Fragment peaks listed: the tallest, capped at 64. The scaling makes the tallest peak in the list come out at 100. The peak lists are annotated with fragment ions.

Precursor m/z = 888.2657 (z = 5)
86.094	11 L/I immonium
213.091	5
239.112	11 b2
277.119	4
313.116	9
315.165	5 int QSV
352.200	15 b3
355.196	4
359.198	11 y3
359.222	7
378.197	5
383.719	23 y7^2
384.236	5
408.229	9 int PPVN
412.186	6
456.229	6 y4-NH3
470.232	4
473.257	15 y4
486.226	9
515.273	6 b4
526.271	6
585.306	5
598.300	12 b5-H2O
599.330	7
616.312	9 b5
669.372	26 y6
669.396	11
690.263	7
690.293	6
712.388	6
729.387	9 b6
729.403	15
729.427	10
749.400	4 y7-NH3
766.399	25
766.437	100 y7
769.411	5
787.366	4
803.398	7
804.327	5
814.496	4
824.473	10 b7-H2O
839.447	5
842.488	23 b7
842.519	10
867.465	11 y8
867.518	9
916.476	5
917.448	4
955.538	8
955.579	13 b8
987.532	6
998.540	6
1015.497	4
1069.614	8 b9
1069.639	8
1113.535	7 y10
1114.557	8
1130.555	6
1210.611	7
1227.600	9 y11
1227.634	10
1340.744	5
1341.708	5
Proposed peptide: THLYTLILNPDNSFEILVDQSVVNSGNLLNDMTPPVNPSR
Confidence: fairly confident, 90%
Molecular formula: C195H310N52O64S
Monoisotopic mass: 4436.2322 Da
Mass error: +13.5 ppm
Cleavages seen: 15 of 39
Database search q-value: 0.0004
Protein match: Calnexin (CANX, P27824)
Protein positions: 235-274

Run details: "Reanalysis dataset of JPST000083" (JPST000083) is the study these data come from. Source species: Homo sapiens. Proteolysis was carried out with trypsin. Spectra were acquired on TripleTOF 5600.